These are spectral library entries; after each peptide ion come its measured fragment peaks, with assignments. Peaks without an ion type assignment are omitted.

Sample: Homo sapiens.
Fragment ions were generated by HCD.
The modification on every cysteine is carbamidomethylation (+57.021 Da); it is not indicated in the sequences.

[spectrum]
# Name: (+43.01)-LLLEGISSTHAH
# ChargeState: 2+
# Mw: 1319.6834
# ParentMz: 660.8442
m/z|abundance|annotation
199.180|0.13|internal LL-CO
215.139|0.07|internal LE-CO
227.112|0.05|y2
227.175|0.15|internal LL
242.186|0.06|a2
243.133|0.12|internal LE
270.181|1.00|b2
300.155|0.10|internal LEG
356.218|0.08|internal LLE
364.172|0.12|y3
383.264|0.30|b3
413.239|0.05|internal LLEG
465.222|0.06|y4
512.308|0.08|b4
526.256|0.08|y10++
552.249|0.11|y5
569.329|0.09|b5
639.281|0.41|y6
752.367|0.12|y7
791.373|0.05|y8-H2O
809.388|0.72|y8
920.418|0.18|y9-H2O
938.431|0.59|y9
1051.514|0.31|y10
1164.596|0.07|y11
Chance of being right: 99%

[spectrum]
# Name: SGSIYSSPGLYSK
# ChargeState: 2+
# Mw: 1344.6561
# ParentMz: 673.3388
m/z|abundance|annotation
129.103|0.23|y1-H2O
130.087|0.05|y1-NH3
136.077|0.42|immonium Y
145.061|0.16|b2
147.113|0.04|y1
155.082|0.10|internal PG
173.129|0.21|internal SI-CO
201.124|0.03|internal SI
204.099|0.04|a3
214.083|0.49|b3-H2O
216.136|0.11|y2-H2O
223.109|0.04|internal YS-CO
232.094|0.44|b3
234.146|0.14|y2
249.161|0.13|internal IY-CO
251.105|0.05|internal YS
268.167|0.17|internal PGL
277.156|0.06|internal IY
327.169|0.27|b4-H2O
379.200|0.05|y3-H2O
397.210|0.42|y3
431.233|0.12|internal PGLY
510.298|0.05|y4
518.265|0.12|internal PGLYS
567.312|0.04|y5
646.363|0.14|y6-H2O
664.371|1.00|y6
751.406|0.40|y7
838.438|0.50|y8
983.488|0.06|y9-H2O
1001.501|0.69|y9
1114.573|0.04|y10
Chance of being right: 99%